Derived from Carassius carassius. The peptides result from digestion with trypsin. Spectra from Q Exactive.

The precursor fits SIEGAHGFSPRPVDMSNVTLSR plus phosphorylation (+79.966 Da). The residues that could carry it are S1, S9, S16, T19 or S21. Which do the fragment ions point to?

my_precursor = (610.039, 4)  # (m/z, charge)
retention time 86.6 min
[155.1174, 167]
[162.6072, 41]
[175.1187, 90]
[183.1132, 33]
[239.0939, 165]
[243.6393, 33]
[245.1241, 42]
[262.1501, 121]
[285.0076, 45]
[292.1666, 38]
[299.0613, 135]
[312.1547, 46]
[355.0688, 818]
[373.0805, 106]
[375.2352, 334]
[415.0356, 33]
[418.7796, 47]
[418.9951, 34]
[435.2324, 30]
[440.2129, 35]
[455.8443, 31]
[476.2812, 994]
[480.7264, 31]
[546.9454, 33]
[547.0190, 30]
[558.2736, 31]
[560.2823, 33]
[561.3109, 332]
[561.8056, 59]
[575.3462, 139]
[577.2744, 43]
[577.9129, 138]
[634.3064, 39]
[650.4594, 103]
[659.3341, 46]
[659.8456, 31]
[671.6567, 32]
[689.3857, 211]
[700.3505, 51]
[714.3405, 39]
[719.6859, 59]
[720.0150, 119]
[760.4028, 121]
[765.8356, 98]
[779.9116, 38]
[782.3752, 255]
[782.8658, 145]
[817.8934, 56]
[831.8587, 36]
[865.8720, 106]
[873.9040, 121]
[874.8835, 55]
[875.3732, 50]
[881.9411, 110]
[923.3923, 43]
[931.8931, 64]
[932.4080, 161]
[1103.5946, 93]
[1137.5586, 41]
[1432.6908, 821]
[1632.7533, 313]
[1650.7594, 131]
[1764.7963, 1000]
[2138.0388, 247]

Placement on S1 fits y20³⁺ at 719.6859, y14²⁺ at 779.9116 and y16²⁺ at 881.9411; placement on S9 does not. With the modification on S1 there is a fit to y20³⁺ at 719.6859, b14²⁺ at 765.8356 and y16²⁺ at 881.9411; with it on S16 there is not. Agreement with y4 at 476.2812, y5 at 575.3462 and y6 at 689.3857 is found for S1 but not for T19. Site: S1. Peptide: S[Phospho]IEGAHGFSPRPVDMSNVTLSR.

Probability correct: 0.99
Interpreted peaks:
* 175.1187 = y1
* 183.1132 = b2-H3PO4
* 245.1241 = y2-NH3
* 262.1501 = y2
* 312.1547 = b3-H3PO4
* 375.2352 = y3
* 440.2129 = b5-H3PO4
* 476.2812 = y4
* 575.3462 = y5
* 577.2744 = b6-H3PO4
* 634.3064 = b7-H3PO4
* 659.3341 = b13-H3PO4²⁺
* 689.3857 = y6
* 719.6859 = y20³⁺
* 720.0150 = y20³⁺ isotope
* 765.8356 = b14²⁺
* 779.9116 = y14²⁺
* 782.3752 = b15-H3PO4²⁺
* 865.8720 = b16-H2O²⁺
* 874.8835 = b16²⁺
* 881.9411 = y16²⁺
* 923.3923 = b17-NH3²⁺
* 931.8931 = b17²⁺
* 1432.6908 = b14-H3PO4
* 1650.7594 = b16-H3PO4
* 1764.7963 = b17-H3PO4